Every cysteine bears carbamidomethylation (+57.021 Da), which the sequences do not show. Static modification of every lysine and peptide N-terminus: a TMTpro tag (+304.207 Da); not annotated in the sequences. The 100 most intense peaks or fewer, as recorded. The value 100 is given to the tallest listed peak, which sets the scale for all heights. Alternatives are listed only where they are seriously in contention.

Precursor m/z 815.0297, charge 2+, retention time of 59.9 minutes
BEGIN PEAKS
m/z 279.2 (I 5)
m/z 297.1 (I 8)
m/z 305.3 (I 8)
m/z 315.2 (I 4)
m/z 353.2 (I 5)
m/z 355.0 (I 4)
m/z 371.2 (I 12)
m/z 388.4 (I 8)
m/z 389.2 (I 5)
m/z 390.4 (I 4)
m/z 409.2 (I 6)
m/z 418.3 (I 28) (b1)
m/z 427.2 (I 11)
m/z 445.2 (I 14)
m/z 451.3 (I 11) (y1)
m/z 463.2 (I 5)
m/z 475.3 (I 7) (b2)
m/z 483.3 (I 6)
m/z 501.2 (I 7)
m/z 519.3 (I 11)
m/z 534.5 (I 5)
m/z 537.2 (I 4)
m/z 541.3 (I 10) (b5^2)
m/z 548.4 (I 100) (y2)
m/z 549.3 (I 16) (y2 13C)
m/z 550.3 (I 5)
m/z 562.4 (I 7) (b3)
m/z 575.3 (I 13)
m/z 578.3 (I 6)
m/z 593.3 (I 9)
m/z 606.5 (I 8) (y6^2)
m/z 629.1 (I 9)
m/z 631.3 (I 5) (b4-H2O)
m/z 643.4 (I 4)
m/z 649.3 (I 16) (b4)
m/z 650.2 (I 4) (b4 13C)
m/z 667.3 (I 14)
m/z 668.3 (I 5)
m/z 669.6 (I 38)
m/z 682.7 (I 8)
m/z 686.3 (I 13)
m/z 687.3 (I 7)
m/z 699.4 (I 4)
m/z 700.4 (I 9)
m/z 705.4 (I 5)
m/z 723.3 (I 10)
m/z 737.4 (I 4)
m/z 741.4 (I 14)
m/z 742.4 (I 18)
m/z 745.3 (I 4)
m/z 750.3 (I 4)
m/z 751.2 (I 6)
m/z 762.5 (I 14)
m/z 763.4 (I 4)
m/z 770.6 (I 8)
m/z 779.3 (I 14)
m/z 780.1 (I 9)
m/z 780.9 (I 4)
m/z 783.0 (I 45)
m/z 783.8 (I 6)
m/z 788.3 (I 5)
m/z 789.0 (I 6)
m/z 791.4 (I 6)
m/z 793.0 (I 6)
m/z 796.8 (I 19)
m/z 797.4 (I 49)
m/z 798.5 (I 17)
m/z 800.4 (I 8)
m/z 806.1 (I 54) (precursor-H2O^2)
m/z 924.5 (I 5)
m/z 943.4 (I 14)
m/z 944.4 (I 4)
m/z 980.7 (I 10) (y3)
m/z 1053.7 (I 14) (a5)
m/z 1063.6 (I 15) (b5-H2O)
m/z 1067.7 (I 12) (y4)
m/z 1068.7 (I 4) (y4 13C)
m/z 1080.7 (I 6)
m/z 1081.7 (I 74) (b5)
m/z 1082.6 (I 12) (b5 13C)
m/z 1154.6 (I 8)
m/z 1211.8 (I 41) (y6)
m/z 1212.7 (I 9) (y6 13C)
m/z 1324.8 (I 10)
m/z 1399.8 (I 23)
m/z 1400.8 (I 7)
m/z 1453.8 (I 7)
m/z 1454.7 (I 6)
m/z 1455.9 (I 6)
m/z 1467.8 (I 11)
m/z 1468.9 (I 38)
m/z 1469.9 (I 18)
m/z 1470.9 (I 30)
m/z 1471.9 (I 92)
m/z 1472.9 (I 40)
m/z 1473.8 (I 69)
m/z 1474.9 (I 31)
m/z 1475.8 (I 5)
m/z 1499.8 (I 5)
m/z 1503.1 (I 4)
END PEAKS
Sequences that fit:
1) LGSSKPK (confident, 99%)
Chemical formula: C55[13C]21H132N12[15N]6O19
Matched intensity: 31%
Species: Homo sapiens
Observed mass: 1628.045 Da

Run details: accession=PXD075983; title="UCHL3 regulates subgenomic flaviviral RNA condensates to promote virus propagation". The sample is from Homo sapiens. Biotin-labelled proteins captured on streptavidin magnetic beads, eluted by boiling, digested, TMT labelled, peptides fractionated; LC-MS/MS on Q Exactive Orbitrap. Sample conditions: strain: HEK293; material: streptavidin pulldown of cell lysate; extract: biotinylated proteins (BASU proximity labelling, streptavidin enrichment); mixed conditions: ZIKV sfRNA-BoxB or control RNA motif, Zika virus or mock infection. The protein sample was treated with trypsin for digestion. For these measurements the instrument was Q Exactive HF and fragmentation was done by CID. MS2 resolution: low (0.5 m/z tolerance).